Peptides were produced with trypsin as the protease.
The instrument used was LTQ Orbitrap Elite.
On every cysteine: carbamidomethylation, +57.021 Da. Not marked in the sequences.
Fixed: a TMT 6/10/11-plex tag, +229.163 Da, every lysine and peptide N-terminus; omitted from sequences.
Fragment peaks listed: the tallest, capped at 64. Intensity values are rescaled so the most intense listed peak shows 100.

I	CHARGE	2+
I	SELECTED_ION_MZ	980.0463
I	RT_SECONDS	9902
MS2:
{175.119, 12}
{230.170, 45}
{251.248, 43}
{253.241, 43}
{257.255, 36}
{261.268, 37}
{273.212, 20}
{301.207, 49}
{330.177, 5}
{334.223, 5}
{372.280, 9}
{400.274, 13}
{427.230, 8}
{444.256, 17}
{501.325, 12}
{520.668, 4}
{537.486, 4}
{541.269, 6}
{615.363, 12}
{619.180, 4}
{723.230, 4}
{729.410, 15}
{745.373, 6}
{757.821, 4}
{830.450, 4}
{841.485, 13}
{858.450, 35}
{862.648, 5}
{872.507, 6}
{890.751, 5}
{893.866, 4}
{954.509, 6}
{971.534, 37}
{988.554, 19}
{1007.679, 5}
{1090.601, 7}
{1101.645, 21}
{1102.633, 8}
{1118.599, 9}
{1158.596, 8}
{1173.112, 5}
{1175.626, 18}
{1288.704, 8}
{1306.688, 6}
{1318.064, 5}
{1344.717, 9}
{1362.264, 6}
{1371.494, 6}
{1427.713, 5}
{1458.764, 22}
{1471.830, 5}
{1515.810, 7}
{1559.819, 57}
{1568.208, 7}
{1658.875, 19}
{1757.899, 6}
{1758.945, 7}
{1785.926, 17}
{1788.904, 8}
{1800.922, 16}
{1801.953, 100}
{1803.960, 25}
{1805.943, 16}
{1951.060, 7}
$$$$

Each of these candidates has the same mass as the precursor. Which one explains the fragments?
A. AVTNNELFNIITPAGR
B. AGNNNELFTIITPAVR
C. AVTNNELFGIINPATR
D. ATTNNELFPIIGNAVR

C fits best. The b and y ions that match come to 16 for A, 3 for B, 20 for C and 3 for D.

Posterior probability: 0.99
Fragment annotation: y1 175.119; intact tag 230.170; a1 273.212; b1 301.207; y3-NH3 330.177; a2 372.280; b2 400.274; y4-NH3 427.230; y4 444.256; b3 501.325; y5-NH3 541.269; b4 615.363; b5 729.410; a6 830.450; y8 841.485; b6 858.450; b7-NH3 954.509; b7 971.534; y9 988.554; a8 1090.601; y10 1101.645; b8 1118.599; b9-NH3 1158.596; b9 1175.626; b10 1288.704; y12 1344.717; y13 1458.764; b12 1515.810; y14 1559.819; y15 1658.875